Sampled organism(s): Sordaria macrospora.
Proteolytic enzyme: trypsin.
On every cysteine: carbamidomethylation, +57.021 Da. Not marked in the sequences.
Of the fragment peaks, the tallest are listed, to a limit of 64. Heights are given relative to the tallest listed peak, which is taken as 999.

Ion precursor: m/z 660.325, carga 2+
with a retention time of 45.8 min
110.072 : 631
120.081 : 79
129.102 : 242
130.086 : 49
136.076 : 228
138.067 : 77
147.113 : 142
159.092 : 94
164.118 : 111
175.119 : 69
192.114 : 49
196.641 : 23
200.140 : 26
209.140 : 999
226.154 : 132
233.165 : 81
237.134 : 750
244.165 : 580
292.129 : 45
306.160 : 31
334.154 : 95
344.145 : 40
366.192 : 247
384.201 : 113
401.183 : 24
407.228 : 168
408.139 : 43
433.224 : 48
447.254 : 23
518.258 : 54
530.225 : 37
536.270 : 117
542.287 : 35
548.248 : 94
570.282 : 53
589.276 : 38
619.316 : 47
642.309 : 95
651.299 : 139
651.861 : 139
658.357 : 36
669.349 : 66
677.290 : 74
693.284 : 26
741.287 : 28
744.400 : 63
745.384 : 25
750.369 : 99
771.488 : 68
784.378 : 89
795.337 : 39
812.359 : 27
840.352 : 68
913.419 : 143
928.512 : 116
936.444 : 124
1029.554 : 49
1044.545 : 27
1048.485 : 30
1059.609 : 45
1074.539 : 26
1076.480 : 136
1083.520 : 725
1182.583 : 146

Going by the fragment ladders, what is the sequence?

The precursor ion (m/z 660.325, charge 2+) has a neutral mass of 1318.635 Da.

y series (read from the C-terminus; start 19.018, water plus a proton):
y1 147.113: +128.095 = K
y2 244.165: +97.052 = P
y3 407.228: +163.063 = Y
y4 536.270: +129.042 = E
y5 651.299: +115.029 = D
y6 750.369: +99.070 = V
y7 936.444: +186.075 = W
y8 1083.520: +147.076 = F
y9 1182.583: +99.063 = V
Delta (MH+ - last y): 137.06 = H

From the N-terminus, the b series, with one proton (1.007) as its origin:
b2 237.134: +236.127 = perhaps H + V (order unknown)
b3 384.201: +147.067 = F
b4 570.282: +186.081 = W
b5 669.349: +99.067 = V
b6 784.378: +115.029 = D
b7 913.419: +129.041 = E
b8 1076.480: +163.061 = Y
Remaining mass between the last b ion and MH+ - H2O: 225.15 = perhaps K + P (order unknown)

Matched to HVFWVDEYPK, 1318.635 Da calc.

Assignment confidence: 0.99
Fragment assignments: 147.11 y1 | 244.17 y2 | 407.23 y3 | 536.27 y4 | 651.30 y5 | 750.37 y6 | 936.44 y7 | 1083.52 y8 | 1182.58 y9 | 237.13 b2 | 384.20 b3 | 570.28 b4 | 669.35 b5 | 784.38 b6 | 913.42 b7 | 1076.48 b8 | 129.10 y1-H2O | 130.09 y1-NH3 | 226.15 y2-H2O | 518.26 y4-H2O | 366.19 b3-H2O | 209.14 a2 | 542.29 a4 | 1048.49 a8 | 306.16 internal FW-CO | 334.15 internal FW | 344.15 internal VDE | 401.18 internal WVD | 408.14 internal DEY | 433.22 internal VFW | 530.23 internal WVDE | 548.25 internal FWVD | 110.07 imm. H | 120.08 imm. F | 136.08 imm. Y | 159.09 imm. W